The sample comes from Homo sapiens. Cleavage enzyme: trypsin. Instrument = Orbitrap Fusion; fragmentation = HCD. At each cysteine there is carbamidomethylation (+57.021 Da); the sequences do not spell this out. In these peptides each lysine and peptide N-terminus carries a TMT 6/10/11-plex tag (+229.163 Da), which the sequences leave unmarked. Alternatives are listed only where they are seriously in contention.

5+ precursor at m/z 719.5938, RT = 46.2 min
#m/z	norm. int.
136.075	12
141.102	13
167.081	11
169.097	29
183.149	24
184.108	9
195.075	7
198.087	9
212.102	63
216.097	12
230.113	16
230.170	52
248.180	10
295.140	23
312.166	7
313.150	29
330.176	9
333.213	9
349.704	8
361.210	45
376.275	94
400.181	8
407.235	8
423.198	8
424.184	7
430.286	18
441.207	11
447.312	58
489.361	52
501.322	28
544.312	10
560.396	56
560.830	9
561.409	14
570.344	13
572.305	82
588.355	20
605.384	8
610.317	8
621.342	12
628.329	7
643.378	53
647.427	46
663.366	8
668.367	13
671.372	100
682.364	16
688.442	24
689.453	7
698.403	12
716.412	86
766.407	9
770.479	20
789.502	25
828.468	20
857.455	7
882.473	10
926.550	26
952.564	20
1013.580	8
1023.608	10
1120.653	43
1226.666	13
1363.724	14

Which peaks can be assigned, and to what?
136.075  imm Y
141.102  PA-CO internal
169.097  PA internal
184.108  PN-CO internal
198.087  NT-H2O internal
212.102  PN internal
216.097  NT internal
230.113  TQ internal
230.170  tag ion
295.140  PNT-H2O internal
313.150  PNT internal
333.213  a1
361.210  b1
376.275  y1
430.286  y2-NH3
441.207  PNTQ internal
447.312  y2
544.312  a3
560.396  y3
560.830  y8^2+
572.305  b3
643.378  a4
671.372  b4
770.479  PAIMK internal
789.502  y5
828.468  y18^3+
857.455  y13^2+
882.473  b6
952.564  y6
1023.608  y7
1120.653  y8

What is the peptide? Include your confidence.
MPNVPNTQPAIMKPTEEHPAYTQIAK
How sure: 99%